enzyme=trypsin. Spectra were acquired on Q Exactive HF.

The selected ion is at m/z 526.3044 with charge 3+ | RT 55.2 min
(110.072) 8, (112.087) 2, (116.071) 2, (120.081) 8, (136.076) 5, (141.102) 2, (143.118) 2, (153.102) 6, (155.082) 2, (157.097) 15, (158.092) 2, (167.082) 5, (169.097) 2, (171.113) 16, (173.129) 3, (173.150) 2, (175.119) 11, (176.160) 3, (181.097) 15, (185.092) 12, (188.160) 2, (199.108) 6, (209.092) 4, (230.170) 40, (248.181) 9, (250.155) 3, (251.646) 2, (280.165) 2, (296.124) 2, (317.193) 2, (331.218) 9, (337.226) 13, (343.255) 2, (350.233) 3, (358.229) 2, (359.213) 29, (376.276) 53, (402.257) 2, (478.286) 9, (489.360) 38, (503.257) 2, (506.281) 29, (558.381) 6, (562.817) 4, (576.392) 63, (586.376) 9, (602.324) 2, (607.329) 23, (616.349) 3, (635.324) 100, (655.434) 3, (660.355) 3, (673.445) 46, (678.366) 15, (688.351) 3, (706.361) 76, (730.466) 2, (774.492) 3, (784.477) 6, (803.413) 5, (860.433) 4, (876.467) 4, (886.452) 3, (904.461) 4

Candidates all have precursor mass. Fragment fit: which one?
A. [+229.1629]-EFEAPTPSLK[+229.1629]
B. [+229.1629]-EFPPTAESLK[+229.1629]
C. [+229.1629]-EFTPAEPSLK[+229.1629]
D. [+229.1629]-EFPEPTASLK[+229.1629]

A, which is [+229.1629]-EFEAPTPSLK[+229.1629].

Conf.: very strong, 99%
Marked peaks:
635.324: b3
706.361: b4
576.392: y3
376.276: y1
673.445: y4
230.170: cleaved tag
489.360: y2
359.213: b1
506.281: b2
607.329: a3
171.113: int. PT-CO
157.097: int. PS-CO
678.366: a4
181.097: int. PT-H2O
337.226: y4 2+
185.092: int. PS
331.218: a1
478.286: a2
120.081: imm(F)
199.108: int. PT
558.381: y3-H2O
167.082: int. PS-H2O
803.413: b5
904.461: b6
876.467: a6
886.452: b6-H2O
655.434: y4-H2O
688.351: b4-H2O
774.492: y5
169.097: int. AP
141.102: int. AP-CO